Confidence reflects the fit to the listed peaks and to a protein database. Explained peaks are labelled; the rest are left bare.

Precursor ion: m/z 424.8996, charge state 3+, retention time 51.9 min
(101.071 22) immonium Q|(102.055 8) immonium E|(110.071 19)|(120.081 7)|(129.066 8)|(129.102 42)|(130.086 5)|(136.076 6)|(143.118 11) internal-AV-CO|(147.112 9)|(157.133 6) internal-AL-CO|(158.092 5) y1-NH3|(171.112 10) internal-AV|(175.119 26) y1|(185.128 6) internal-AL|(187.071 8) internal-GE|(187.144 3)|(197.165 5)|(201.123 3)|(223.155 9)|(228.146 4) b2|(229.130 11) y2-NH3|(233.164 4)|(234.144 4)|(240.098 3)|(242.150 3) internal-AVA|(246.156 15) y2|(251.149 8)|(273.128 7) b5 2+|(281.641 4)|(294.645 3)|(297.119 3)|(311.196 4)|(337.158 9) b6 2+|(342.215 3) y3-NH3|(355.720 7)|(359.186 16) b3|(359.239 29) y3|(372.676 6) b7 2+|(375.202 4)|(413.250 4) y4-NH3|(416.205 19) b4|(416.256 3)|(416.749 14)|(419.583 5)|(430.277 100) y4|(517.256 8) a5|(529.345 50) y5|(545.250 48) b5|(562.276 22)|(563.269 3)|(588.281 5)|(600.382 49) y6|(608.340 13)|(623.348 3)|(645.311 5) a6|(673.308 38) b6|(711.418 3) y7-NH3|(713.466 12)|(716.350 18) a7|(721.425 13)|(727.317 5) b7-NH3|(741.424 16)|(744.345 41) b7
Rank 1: RAMGEQAVALAR
Estimated probability: 0.99
Modifications: none; Error: +0.1 ppm; Intensity explained: 69%; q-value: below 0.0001; Protein's organism: Homo sapiens; Measured neutral mass: 1271.677 Da

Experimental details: Organisms in this study: Homo sapiens and Mus musculus. Proteins were digested with trypsin. Tandem mass spectra were obtained on Q Exactive.